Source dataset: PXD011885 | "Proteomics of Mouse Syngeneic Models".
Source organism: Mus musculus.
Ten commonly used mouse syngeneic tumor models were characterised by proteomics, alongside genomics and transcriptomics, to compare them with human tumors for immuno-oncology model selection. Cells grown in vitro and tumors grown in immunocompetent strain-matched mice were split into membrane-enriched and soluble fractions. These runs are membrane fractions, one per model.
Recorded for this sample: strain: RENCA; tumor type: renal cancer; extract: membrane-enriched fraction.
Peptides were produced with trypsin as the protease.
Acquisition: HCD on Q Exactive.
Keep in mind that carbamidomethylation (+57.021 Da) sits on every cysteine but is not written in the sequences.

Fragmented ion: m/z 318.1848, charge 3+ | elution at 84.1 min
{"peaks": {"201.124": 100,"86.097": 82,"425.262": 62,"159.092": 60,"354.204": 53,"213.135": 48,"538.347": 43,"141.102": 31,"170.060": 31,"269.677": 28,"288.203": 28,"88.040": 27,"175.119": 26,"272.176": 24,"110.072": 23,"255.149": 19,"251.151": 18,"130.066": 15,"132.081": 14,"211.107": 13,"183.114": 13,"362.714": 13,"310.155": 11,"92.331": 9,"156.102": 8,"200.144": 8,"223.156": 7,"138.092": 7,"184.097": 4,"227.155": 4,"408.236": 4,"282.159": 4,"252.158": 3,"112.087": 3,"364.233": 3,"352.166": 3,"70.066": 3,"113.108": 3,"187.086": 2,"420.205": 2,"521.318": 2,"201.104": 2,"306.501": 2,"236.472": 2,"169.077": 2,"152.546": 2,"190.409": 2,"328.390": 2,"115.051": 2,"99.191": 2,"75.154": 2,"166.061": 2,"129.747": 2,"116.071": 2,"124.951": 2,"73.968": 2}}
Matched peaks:
86.097 imm. L/I
88.040 a(1)+
110.072 imm. H
112.087 imm. R-NH3
159.092 imm. W
175.119 y(1)+
201.124 a(2)+
211.107 b(2)-H2O+
213.135 y(3)++
223.156 int. LH-CO
251.151 int. LH
269.677 y(4)++
288.203 y(2)+
354.204 y(5)-NH3++
362.714 y(5)++
364.233 int. LHI
408.236 y(3)-NH3+
425.262 y(3)+
521.318 y(4)-NH3+
538.347 y(4)+
Peptide: DLWLHIR, very strong
Modified residues: none
Elemental formula: C45H69N13O10
Calculated mass: 951.5290 Da
Precursor mass error: +3.7 ppm
Bond coverage: 5 of 6
Protein: Glutamyl aminopeptidase (Enpep, P16406)
Position in protein: 123-129
Organism: Mus musculus
Stretches of unproven order: D1-L2